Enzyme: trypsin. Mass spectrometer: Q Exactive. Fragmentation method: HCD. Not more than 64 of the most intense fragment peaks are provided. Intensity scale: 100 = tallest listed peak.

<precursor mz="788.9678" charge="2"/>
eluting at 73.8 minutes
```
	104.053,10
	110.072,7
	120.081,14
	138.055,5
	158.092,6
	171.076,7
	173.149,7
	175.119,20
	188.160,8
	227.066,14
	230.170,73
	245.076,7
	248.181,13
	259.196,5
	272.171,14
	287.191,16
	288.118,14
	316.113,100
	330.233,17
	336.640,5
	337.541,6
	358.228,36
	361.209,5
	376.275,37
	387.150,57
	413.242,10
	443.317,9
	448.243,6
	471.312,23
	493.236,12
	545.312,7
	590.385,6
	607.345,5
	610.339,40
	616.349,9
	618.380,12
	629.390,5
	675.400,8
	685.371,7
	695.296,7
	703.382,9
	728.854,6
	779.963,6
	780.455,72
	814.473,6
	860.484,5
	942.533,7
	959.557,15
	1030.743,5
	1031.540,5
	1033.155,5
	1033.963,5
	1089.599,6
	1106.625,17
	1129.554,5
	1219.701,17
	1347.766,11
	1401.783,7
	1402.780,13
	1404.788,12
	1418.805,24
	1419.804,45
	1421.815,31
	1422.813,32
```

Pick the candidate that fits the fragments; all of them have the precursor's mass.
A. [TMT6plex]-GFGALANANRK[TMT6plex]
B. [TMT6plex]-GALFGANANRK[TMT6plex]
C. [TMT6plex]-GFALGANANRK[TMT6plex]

Candidate B, [TMT6plex]-GALFGANANRK[TMT6plex].

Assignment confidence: secure, 99%
Fragment ions: 120.081 imm F; 230.170 tag ion; 259.196 a1; 287.191 b1; 330.233 a2; 358.228 b2; 376.275 y1; 443.317 a3; 471.312 b3; 590.385 a4; 618.380 b4; 629.390 y3-NH3; 675.400 b5; 779.963 prec-H2O(2+); 780.455 prec-NH3(2+); 814.473 y5-NH3; 860.484 b7; 942.533 y7-NH3; 959.557 y7; 1089.599 y8-NH3; 1106.625 y8; 1219.701 y9